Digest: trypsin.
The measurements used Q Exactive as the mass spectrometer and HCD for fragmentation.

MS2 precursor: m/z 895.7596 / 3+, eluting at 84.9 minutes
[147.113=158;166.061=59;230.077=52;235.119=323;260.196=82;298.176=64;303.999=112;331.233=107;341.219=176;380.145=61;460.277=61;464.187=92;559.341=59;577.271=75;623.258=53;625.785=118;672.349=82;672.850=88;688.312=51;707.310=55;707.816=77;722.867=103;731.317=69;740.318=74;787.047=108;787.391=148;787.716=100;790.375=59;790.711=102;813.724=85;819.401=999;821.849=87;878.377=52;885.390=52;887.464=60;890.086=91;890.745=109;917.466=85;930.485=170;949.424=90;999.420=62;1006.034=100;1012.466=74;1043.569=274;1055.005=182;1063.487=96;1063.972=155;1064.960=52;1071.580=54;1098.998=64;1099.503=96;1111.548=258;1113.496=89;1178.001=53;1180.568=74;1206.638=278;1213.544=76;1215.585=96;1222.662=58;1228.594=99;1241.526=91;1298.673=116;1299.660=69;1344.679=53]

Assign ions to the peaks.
[(147.11, "y1 +K"), (260.20, "y2 +I"), (331.23, "y3 +A"), (460.28, "y4 +E"), (559.34, "y5 +V"), (930.49, "y8 +NEQ"), (1043.57, "y9 +L"), (1206.64, "y10 +Y"), (672.35, "y11 2+ +H"), (722.87, "y12 2+ +T"), (787.39, "y13 2+ +E"), (917.47, "y15 2+ +FI"), (1055.01, "y17 2+ +C[Carbamidomethyl]D"), (1111.55, "y18 2+ +L"), (787.05, "y19 3+ +H"), (1228.59, "y20 2+ +P"), (819.40, "y20 3+"), (230.08, "b2 +ND"), (464.19, "b4 +PH"), (577.27, "b5 +L"), (1241.53, "b10"), (740.32, "b12 2+ +TH"), (821.85, "b13 2+ +Y"), (878.38, "b14 2+ +L"), (1063.97, "b17 2+ +NEQ"), (1113.50, "b18 2+ +V"), (1178.00, "b19 2+ +E"), (1213.54, "b20 2+ +A"), (731.32, "b12-H2O 2+"), (890.09, "precursor-NH3 3+"), (235.12, "internal PH"), (623.26, "internal PHLC[Carbamidomethyl]D"), (672.85, "y11 2+ iso1")]

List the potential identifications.
NDPHLC[Carbamidomethyl]DFIETHYLNEQVEAIK (99%)